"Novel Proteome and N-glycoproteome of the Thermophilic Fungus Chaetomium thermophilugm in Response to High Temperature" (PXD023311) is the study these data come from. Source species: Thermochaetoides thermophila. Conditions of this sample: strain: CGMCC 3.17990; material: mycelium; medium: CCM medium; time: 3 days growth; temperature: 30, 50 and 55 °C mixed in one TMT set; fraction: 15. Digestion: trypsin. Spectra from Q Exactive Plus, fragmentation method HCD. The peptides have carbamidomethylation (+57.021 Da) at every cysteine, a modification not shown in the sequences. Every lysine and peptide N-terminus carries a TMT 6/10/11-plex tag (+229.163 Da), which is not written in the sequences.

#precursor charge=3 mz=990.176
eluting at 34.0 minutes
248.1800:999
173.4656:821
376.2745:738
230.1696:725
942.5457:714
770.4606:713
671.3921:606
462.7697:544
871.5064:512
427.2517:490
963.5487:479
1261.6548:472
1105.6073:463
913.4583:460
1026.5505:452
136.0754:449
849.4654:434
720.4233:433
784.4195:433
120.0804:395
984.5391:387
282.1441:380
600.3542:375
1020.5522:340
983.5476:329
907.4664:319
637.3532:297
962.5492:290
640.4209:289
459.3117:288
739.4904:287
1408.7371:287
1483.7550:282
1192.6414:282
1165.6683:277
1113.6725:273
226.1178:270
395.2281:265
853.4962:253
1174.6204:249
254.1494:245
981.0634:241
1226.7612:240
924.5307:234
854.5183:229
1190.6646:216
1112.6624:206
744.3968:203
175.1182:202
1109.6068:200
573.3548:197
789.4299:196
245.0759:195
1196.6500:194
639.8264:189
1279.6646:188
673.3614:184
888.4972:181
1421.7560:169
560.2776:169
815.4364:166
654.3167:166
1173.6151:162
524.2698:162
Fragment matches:
- 376.27: y1 +K
- 637.35: y3 +NM[Oxidation]
- 784.42: y4 +F
- 913.46: y5 +E
- 1026.55: y6 +L
- 1173.62: y7 +F
- 600.35: b4
- 671.39: b5 +A
- 770.46: b6 +V
- 871.51: b7 +T
- 942.55: b8 +A
- 1105.61: b9 +Y
- 1192.64: b10 +S
- 1279.66: b11 +S
- 1483.76: b13 +FG
- 459.31: y2-CH4SO
- 573.35: y3-CH4SO
- 720.42: y4-CH4SO
- 849.47: y5-CH4SO
- 962.55: y6-CH4SO
- 1196.65: y8-CH4SO
- 1421.76: y10-CH4SO
- 853.50: b7-H2O
- 924.53: b8-H2O
- 1174.62: b10-H2O
- 1261.65: b11-H2O
- 1408.74: b12-H2O
- 226.12: internal PQ
- 120.08: immonium F
- 136.08: immonium Y
- 230.17: tag ion
Best hit: AEGIAVTAYSSFGPQSFLEFNM[Oxidation]K, very strong, 99%
Molecular formula: C130[13C]8H208N28[15N]2O40S
Matched intensity: 54%
Backbone bonds with an ion: 15 of 22
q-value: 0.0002
Protein's organism: Chaetomium thermophilum
Residues whose order the peaks leave open: A1-I4, F12-G13, P14-S16, N21-M22